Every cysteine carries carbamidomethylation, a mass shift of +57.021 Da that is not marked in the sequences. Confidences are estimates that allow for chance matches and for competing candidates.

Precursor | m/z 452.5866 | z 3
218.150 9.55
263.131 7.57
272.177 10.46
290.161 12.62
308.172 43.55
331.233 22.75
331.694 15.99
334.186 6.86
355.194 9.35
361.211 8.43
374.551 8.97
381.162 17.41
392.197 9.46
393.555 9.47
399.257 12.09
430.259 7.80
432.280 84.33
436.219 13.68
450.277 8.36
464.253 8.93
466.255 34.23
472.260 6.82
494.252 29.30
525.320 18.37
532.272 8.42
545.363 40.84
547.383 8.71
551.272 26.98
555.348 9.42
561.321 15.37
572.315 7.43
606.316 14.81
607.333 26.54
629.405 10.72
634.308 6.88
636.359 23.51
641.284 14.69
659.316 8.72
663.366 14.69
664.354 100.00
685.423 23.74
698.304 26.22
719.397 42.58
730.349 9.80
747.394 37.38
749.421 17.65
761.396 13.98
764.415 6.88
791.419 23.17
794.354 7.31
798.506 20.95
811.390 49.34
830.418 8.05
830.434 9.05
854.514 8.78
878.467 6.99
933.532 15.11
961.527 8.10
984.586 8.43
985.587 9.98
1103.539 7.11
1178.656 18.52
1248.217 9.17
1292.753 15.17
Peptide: LGHWLGM[Oxidation]ITLAK
Estimated confidence: 99%
Elemental formula: C63H102N16O15S; From protein: CCR4-NOT transcription complex subunit 1 (Cnot1, Q6ZQ08); Precursor neutral mass: 1354.738 Da; Cleavage: one end was not made by the enzyme
Peak identities: {"664.35": "b6", "432.28": "y4", "811.39": "b7", "308.17": "b3", "545.36": "y5", "747.39": "b7-CH4SO", "466.26": "a4", "494.25": "b4", "607.33": "b5", "685.42": "y7-CH4SO", "636.36": "a6", "331.23": "y3", "798.51": "y8-CH4SO", "749.42": "y7", "290.16": "b3-H2O", "399.26": "ITLA internal", "985.59": "y9-CH4SO iso1", "218.15": "y2", "984.59": "y9-CH4SO", "961.53": "b9-CH4SO"}

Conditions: Species of origin: Mus musculus. Sample details: treatment: proximity-dependent biotinylation of Lima1 interactors; extract: anti-biotin antibody enrichment of biotinylated peptides. Protease: trypsin. Data were collected on timsTOF Pro. Charge deconvolution was applied to those fragments whose charge was readable.